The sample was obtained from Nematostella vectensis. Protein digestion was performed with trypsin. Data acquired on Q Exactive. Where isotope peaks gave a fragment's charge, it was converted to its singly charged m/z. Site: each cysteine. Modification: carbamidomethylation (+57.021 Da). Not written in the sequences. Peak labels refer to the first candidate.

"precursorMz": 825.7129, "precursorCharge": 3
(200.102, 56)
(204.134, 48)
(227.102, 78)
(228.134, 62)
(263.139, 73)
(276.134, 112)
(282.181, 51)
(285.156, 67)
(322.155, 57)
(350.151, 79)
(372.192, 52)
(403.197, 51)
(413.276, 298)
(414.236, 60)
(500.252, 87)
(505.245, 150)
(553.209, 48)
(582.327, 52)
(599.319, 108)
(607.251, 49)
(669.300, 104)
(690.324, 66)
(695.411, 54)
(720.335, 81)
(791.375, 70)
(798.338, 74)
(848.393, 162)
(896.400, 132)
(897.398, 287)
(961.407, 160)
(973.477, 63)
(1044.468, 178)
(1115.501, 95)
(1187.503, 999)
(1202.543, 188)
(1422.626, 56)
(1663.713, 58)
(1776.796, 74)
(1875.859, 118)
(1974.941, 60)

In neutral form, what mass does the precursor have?
Mass (neutral) 2474.117 Da, computed as (m/z − 1.00728) × 3.

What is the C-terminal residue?
Lysine [K].

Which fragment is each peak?
204.134 -> y2; 669.300 -> y6; 798.338 -> y7; 961.407 -> y8; 1187.503 -> y10; 350.151 -> b2; 607.251 -> b4; 720.335 -> b5; 791.375 -> b6; 848.393 -> b7; 322.155 -> a2; 276.134 -> int AFG

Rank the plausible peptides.
YWEQLAGIQAQPEYECSAFGK, very high